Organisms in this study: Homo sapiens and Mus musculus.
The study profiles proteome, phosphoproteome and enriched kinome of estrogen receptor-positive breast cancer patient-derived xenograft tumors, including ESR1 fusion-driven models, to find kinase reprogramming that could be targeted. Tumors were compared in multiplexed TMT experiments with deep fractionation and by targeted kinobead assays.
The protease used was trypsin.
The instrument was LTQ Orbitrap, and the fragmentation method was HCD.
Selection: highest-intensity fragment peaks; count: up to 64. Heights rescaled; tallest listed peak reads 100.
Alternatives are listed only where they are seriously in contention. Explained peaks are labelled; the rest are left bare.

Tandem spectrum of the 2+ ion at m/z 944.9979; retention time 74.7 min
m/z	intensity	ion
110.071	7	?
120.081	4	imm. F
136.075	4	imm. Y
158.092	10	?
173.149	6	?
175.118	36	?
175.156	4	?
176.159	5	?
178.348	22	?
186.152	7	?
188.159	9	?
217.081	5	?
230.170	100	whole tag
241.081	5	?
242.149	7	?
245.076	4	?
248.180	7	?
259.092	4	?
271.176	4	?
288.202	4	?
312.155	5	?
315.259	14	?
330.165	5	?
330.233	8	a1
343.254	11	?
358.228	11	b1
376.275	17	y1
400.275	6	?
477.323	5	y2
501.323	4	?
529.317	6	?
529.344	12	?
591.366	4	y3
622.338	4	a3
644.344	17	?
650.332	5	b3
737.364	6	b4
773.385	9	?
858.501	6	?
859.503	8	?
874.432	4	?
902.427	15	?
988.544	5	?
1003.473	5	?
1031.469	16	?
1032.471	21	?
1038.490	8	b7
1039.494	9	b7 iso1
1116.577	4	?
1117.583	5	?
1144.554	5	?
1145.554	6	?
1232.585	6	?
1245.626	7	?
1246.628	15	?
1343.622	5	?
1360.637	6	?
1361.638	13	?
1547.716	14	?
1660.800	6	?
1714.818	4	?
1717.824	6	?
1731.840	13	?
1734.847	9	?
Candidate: (+229.16)-QYESVSDLFNTK(+229.16)
Confidence: 90%
Modifications: a TMT 6/10/11-plex tag on the N-terminus and a TMT 6/10/11-plex tag on K12 | Theoretical neutral mass: 1887.9984 Da | Bond coverage: 7 of 11 | Protein match: Nesprin-2 (SYNE2, Q8WXH0) | Species: Homo sapiens | Precursor neutral mass: 1887.981 Da | Residues whose order the peaks leave open: Y2-E3, V5-D7, L8-F9